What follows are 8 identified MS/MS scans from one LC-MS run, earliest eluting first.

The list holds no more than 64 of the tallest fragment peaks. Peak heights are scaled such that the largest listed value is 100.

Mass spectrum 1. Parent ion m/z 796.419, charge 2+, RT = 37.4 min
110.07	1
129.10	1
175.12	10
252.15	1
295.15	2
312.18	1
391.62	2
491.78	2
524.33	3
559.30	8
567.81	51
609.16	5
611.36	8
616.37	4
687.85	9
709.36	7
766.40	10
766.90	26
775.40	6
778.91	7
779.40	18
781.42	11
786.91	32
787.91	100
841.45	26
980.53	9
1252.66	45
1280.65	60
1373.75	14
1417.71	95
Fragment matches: {"175.12": "y1 +R", "312.18": "y2 +H", "524.33": "y4 +VI", "611.36": "y5 +S", "841.45": "y7 +TE", "567.81": "y9 2+ +HR", "1280.65": "b12", "1417.71": "b13 +H", "709.36": "b13 2+", "295.15": "y2-NH3", "559.30": "y9-NH3 2+", "687.85": "y12-NH3 2+", "1252.66": "a12", "787.91": "parent-NH3 2+", "110.07": "immonium H"}
Top hit: SLGAEHRTESVIHR
ID confidence: 0.90
Bond coverage: 6 of 13

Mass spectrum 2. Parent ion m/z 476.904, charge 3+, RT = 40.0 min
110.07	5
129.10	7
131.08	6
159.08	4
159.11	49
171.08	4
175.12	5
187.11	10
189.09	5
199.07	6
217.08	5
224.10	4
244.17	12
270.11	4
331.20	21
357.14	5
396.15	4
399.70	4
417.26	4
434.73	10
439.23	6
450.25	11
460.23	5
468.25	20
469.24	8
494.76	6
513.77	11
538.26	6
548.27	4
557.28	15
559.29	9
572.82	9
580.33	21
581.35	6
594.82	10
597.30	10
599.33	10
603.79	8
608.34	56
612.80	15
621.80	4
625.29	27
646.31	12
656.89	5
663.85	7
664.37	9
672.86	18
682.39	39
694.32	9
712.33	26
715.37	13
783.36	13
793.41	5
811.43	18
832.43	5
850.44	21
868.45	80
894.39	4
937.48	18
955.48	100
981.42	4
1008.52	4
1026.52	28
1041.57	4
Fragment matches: {"244.17": "y2 +PK", "331.20": "y3 +S", "468.25": "y4 +H", "682.39": "y6 +TL", "811.43": "y7 +E", "868.45": "y8 +G", "434.73": "y8 2+", "955.48": "y9 +S", "1026.52": "y10 +A", "513.77": "y10 2+", "557.28": "y11 2+ +S", "621.80": "y12 2+ +E", "187.11": "b2 +SV", "129.10": "y1-H2O", "450.25": "y4-H2O", "793.41": "y7-H2O", "850.44": "y8-H2O", "937.48": "y9-H2O", "469.24": "y9-H2O 2+", "1008.52": "y10-H2O", "548.27": "y11-H2O 2+", "612.80": "y12-H2O 2+", "159.11": "a2", "131.08": "internal SA-CO", "159.08": "internal SA", "189.09": "internal ES-CO", "199.07": "internal ES-H2O", "217.08": "internal ES", "439.23": "internal TLHS", "110.07": "immonium H"}
Top hit: SVESASGETLHSPK
ID confidence: 0.99
Bond coverage: 10 of 13

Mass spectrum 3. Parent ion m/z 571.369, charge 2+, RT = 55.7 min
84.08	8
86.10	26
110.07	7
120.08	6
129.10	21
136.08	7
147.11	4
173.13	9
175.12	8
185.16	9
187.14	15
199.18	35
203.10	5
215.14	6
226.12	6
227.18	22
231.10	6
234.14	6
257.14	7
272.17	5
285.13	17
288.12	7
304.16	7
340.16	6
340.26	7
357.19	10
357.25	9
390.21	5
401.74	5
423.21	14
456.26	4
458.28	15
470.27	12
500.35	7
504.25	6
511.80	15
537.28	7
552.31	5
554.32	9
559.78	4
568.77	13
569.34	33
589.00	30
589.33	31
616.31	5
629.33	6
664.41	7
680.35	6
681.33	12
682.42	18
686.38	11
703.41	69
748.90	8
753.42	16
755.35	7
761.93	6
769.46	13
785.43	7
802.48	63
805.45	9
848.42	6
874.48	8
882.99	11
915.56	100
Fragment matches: {"147.11": "y1 +K", "234.14": "y2 +S", "703.41": "y6", "802.48": "y7 +V", "401.74": "y7 2+", "915.56": "y8 +L", "458.28": "y8 2+", "227.18": "b2 +LI", "340.26": "b3 +L", "129.10": "y1-H2O", "686.38": "y6-NH3", "199.18": "a2", "357.19": "internal NNK", "456.26": "internal VNNK", "470.27": "internal NNKI", "84.08": "immonium K-NH3", "86.10": "immonium L/I"}
Top hit: LILVNNKISK
ID confidence: 0.99
Bond coverage: 5 of 9

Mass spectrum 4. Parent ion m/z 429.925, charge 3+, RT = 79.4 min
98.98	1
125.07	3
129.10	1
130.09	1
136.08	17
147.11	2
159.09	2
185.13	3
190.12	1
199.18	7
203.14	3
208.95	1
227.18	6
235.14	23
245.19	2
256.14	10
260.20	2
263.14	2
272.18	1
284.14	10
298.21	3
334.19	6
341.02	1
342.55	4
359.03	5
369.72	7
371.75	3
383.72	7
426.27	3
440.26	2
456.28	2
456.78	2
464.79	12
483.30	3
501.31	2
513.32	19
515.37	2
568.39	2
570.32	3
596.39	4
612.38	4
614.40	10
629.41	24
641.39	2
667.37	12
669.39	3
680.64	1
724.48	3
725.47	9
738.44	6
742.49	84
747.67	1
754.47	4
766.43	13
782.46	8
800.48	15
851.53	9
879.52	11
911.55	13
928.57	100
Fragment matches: {"147.11": "y1 +K", "260.20": "y2 +I", "515.37": "y4 +RV", "629.41": "y5 +N", "742.49": "y6 +I", "371.75": "y6 2+", "928.57": "y7 +W", "464.79": "y7 2+", "513.32": "y8 2+ +P", "342.55": "y8 3+", "263.14": "b2 +YV", "129.10": "y1-H2O", "130.09": "y1-NH3", "612.38": "y5-NH3", "725.47": "y6-NH3", "911.55": "y7-NH3", "456.28": "y7-NH3 2+", "235.14": "a2", "256.14": "internal PW-CO", "284.14": "internal PW", "483.30": "internal INRV", "570.32": "internal WINR", "667.37": "internal PWINR", "766.43": "internal PWINRV", "136.08": "immonium Y", "159.09": "immonium W"}
Top hit: YVPWINRVIK
ID confidence: 0.99
Bond coverage: 7 of 9

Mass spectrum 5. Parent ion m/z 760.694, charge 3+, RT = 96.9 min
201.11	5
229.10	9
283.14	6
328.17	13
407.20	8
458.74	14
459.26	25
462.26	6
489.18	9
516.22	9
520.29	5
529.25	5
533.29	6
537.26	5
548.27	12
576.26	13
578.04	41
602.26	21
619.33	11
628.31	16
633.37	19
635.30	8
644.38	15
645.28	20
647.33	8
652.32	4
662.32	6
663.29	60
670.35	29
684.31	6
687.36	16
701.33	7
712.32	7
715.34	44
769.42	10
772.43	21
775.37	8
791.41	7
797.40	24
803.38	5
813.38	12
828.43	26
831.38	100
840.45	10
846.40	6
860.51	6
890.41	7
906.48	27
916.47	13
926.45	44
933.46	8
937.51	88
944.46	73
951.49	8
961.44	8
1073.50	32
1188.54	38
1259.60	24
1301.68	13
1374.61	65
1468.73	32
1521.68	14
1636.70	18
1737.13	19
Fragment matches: {"459.26": "y4", "644.38": "y6 +GK", "906.48": "y8 +FD", "576.26": "b5", "663.29": "b6 +S", "831.38": "b8 +PA", "944.46": "b9 +L", "1073.50": "b10 +E", "537.26": "b10 2+", "1188.54": "b11 +D", "1374.61": "b13 +AD", "1521.68": "b14 +F", "1636.70": "b15 +D", "645.28": "b6-H2O", "813.38": "b8-H2O", "926.45": "b9-H2O", "548.27": "a5", "635.30": "a6", "803.38": "a8", "916.47": "a9", "201.11": "internal PM-CO", "229.10": "internal PM", "328.17": "internal PMV"}
Top hit: FGSFHSPALEDADFDGKPMVL
ID confidence: 0.99
Bond coverage: 10 of 20

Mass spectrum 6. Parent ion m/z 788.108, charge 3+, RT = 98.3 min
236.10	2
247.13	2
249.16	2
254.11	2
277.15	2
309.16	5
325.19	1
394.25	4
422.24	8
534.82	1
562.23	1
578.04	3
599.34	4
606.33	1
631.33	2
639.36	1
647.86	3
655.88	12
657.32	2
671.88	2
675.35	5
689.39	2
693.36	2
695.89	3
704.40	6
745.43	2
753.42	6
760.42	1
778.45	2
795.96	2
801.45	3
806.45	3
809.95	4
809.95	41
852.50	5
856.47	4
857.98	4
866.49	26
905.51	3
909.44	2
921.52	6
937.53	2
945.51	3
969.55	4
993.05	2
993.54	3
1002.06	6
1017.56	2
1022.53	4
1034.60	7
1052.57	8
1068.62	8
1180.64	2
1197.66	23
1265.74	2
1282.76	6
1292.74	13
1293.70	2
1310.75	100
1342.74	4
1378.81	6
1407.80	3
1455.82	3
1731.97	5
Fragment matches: {"247.13": "y2 +VE", "631.33": "y6", "1052.57": "y10", "277.15": "b2 +LY", "856.47": "b7", "969.55": "b8 +L", "1068.62": "b9 +V", "534.82": "b9 2+", "1197.66": "b10 +E", "599.34": "b10 2+", "1310.75": "b11 +I", "655.88": "b11 2+", "1407.80": "b12 +P", "704.40": "b12 2+", "809.95": "b14 2+ +PN", "1731.97": "b15 +L", "866.49": "b15 2+", "1002.06": "b18 2+ +PSS", "1180.64": "b10-NH3", "1292.74": "b11-H2O", "695.89": "b12-NH3 2+", "857.98": "b15-NH3 2+", "993.05": "b18-H2O 2+", "993.54": "b18-NH3 2+", "249.16": "a2", "1282.76": "a11", "309.16": "internal PPN", "325.19": "internal PNL", "422.24": "internal IPPN", "606.33": "internal PPNLPS"}
Top hit: LYISKNHLVEIPPNLPSSLVE
ID confidence: 0.99
Bond coverage: 11 of 20

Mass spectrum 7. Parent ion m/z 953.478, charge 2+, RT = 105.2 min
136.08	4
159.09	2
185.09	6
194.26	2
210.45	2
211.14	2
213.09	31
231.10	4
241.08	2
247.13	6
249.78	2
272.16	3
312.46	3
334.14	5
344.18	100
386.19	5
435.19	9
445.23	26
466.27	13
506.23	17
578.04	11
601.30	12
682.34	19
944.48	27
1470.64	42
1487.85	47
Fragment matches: {"247.13": "y2 +DL", "344.18": "y3 +P", "445.23": "y4 +T", "435.19": "b4", "506.23": "b5 +A", "601.30": "b6-H2O", "944.48": "parent-H2O 2+", "185.09": "internal PD-CO", "213.09": "internal PD", "272.16": "internal AIS", "334.14": "internal FDA", "136.08": "immonium Y"}
Top hit: ATFDAISKTYSYLTPDL
ID confidence: 0.90
Bond coverage: 5 of 16

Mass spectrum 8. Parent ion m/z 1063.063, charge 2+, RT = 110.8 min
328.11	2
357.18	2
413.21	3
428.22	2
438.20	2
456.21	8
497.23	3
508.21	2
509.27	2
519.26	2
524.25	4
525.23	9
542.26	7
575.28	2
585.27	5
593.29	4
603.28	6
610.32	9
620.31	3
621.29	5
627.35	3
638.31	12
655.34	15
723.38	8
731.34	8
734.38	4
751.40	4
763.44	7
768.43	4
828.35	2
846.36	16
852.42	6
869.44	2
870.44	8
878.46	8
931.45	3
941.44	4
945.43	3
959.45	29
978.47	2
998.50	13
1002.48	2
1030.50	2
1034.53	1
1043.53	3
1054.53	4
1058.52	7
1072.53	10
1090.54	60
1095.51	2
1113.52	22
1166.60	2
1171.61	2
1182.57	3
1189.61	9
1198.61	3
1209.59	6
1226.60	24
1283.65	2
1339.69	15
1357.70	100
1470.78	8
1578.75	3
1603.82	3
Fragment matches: {"763.44": "y6", "878.46": "y7 +D", "1090.54": "y9 +PD", "1189.61": "y10 +V", "1357.70": "y12 +PA", "1470.78": "y13 +I", "357.18": "b3 +IEN", "428.22": "b4 +A", "542.26": "b5 +N", "655.34": "b6 +L", "768.43": "b7 +I", "1072.53": "y9-H2O", "1171.61": "y10-H2O", "1339.69": "y12-H2O", "524.25": "b5-H2O", "525.23": "b5-NH3", "638.31": "b6-NH3", "751.40": "b7-NH3", "627.35": "a6", "328.11": "internal PDD", "413.21": "internal NANL", "456.21": "internal PDDK", "519.26": "internal DKFQ", "603.28": "internal PDDKF", "731.34": "internal PDDKFQ"}
Top hit: IENANLIPAVPDDKFQDLL
ID confidence: 0.99
Bond coverage: 9 of 18

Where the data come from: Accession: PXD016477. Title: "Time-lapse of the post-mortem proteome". Sample origin: Mus musculus. This study follows the proteome of the mouse mandible (dentary) through post-mortem time to see which cellular pathways persist or change after death. Dentaries from adult male mice kept at 21 °C after death were collected at 1, 3, 6, 24, 96, 168 and 720 h post-mortem, with three or four dentaries per time point, and compared by label-free spectral counting. The sample: strain: CBB6F1; material: mandible (dentary); genotype: wild type; treatment: post-mortem at 21 °C; time: 24 h post-mortem. Peptides were produced with trypsin as the protease. MS instrument: Q Exactive.